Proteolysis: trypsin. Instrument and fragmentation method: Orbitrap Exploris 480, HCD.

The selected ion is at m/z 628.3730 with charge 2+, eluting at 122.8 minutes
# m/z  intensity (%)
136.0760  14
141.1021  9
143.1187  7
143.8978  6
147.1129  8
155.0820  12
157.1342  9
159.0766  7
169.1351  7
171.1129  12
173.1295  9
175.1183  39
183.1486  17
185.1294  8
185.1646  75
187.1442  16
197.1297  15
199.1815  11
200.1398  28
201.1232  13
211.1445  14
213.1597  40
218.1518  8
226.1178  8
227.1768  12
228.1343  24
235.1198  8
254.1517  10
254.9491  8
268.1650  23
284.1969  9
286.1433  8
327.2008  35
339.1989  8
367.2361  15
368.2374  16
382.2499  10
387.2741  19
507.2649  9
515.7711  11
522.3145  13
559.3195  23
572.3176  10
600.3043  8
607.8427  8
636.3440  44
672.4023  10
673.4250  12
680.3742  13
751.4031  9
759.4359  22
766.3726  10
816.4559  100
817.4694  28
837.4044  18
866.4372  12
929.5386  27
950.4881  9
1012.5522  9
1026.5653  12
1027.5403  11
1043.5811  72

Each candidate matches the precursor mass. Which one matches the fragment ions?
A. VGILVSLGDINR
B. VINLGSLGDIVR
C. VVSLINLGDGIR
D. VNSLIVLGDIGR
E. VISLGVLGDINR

B

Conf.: high
Annotated peaks: 816.4559 y8+, 185.1646 a2+, 1043.5811 y10+, 213.1597 b2+, 175.1183 y1+, 327.2008 b3+, 200.1398 int. IN-CO, 929.5386 y9+, 228.1343 int. IN, 559.3195 y5+, 759.4359 y7+, 387.2741 y3+, 201.1232 int. SL, 1026.5653 y10-NH3+, 171.1129 int. LG, 672.4023 y6+, 173.1295 int. SL-CO, 143.1187 int. LG-CO